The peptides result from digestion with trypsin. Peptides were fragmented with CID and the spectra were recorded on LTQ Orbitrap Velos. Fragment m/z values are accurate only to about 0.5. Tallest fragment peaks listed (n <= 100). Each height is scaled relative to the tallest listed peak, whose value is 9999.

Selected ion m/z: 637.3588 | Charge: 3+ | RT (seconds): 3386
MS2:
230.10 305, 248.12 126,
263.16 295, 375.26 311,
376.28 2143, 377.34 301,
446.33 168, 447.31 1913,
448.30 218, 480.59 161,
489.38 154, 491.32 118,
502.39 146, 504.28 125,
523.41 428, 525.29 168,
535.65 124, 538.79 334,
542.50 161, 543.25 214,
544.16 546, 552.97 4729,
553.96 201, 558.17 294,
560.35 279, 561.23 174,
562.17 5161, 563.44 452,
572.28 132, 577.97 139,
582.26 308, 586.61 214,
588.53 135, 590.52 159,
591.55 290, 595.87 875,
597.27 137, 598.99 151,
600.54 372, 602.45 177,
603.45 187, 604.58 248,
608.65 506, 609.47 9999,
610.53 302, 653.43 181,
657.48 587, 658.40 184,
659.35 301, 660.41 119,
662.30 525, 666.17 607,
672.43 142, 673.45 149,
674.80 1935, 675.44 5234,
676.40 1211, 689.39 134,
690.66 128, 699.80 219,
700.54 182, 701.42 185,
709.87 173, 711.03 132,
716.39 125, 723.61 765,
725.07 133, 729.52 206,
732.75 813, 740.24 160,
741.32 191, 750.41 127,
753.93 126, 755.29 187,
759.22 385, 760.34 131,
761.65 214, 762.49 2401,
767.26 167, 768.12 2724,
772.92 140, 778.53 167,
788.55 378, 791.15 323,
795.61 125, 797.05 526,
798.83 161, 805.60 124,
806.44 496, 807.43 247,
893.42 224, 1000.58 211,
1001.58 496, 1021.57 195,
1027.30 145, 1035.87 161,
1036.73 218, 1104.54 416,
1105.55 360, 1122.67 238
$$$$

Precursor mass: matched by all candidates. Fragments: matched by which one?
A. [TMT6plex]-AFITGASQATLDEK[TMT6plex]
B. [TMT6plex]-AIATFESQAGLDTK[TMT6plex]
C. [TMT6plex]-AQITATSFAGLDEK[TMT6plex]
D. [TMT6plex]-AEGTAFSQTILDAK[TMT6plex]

Choice D ([TMT6plex]-AEGTAFSQTILDAK[TMT6plex]). For the b and y ions, the match counts are 7 for A, 5 for B, 5 for C and 16 for D.

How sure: 0.99
Fragment matches:
| m/z | ion |
|---|---|
| 376.28 | y1 |
| 377.34 | y1+i |
| 447.31 | y2 |
| 448.30 | y2+i |
| 552.97 | y8^2 |
| 560.35 | a4 |
| 562.17 | b9^2 or y3 |
| 609.47 | b10-H2O^2 |
| 657.48 | y4-H2O |
| 658.40 | y4-H2O+i |
| 659.35 | b5 |
| 660.41 | b5+i |
| 674.80 | b11^2 |
| 675.44 | y4 |
| 676.40 | y4+i |
| 732.75 | b12^2 |
| 768.12 | b13^2 |
| 788.55 | y5 |
| 806.44 | b6 |
| 807.43 | b6+i |
| 893.42 | b7 |
| 1000.58 | y7-NH3 |
| 1122.67 | b9 |